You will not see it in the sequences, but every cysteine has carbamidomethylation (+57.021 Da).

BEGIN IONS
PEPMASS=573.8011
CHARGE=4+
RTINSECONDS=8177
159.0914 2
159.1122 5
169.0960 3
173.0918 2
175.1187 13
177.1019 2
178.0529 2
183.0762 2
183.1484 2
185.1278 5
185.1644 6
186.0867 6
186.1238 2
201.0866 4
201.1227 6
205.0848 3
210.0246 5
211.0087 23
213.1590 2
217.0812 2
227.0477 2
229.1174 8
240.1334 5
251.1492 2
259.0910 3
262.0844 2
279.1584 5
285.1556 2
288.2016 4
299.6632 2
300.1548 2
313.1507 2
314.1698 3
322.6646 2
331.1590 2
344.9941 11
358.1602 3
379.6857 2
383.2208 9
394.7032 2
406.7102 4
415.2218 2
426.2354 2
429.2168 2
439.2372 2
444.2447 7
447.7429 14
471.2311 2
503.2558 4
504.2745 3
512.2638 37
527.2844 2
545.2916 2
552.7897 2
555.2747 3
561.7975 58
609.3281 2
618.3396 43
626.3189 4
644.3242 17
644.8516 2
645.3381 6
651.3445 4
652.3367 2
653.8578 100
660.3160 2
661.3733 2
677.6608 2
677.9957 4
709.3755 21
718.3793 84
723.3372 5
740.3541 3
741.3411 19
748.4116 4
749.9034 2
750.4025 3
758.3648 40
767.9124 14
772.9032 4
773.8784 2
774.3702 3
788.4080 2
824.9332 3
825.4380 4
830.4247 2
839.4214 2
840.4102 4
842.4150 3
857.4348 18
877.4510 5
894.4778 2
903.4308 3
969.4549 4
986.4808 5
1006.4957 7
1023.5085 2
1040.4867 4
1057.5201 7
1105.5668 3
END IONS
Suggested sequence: KSDLEANVEALVEESSFLRR - 0.99
Mods: none
Molecular formula: C98H162N28O35
Error: -0.2 ppm
Bond coverage: 12 of 19
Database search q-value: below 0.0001
From protein: Keratin, type II cuticular Hb5 (KRT85, P78386)
Species: Homo sapiens
Measured neutral mass: 2291.175 Da
Residues whose order the peaks leave open: K1-D3, E5-A6, S15-R19
Interpreted peaks:
mz,ion
175.1187,y1
383.2208,y6(2+)
894.4778,y7
447.7429,y7(2+)
512.2638,y8(2+)
561.7975,y9(2+)
618.3396,y10(2+)
653.8578,y11(2+)
718.3793,y12(2+)
767.9124,y13(2+)
824.9332,y14(2+)
331.1590,b3
444.2447,b4
644.3242,b6
322.6646,b6(2+)
758.3648,b7
379.6857,b7(2+)
857.4348,b8
429.2168,b8(2+)
986.4808,b9
1057.5201,b10
661.3733,y5-17
748.4116,y6-17
877.4510,y7-17
1006.4957,y8-17
503.2558,y8-18(2+)
1105.5668,y9-17
552.7897,y9-18(2+)
609.3281,y10-18(2+)
644.8516,y11-18(2+)
645.3381,y11-17(2+)
709.3755,y12-18(2+)
313.1507,b3-18
426.2354,b4-18
555.2747,b5-18
626.3189,b6-18
740.3541,b7-18
741.3411,b7-17
839.4214,b8-18
840.4102,b8-17
969.4549,b9-17
1040.4867,b10-17
173.0918,internal EA-28
183.0762,internal EA-18
185.1278,internal AL
185.1644,internal LV-28
186.0867,internal AN
201.0866,internal EA
201.1227,internal DL-28
213.1590,internal LV
217.0812,internal ES
229.1174,internal DL
259.0910,internal EE
285.1556,internal ANV
300.1548,internal VEA
314.1698,internal LEA
358.1602,internal DLE
825.4380,y14(2+) 13C

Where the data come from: Species listed for the study: Homo sapiens and Mus musculus. Proteins were cut into peptides with trypsin. Instrument | Q Exactive.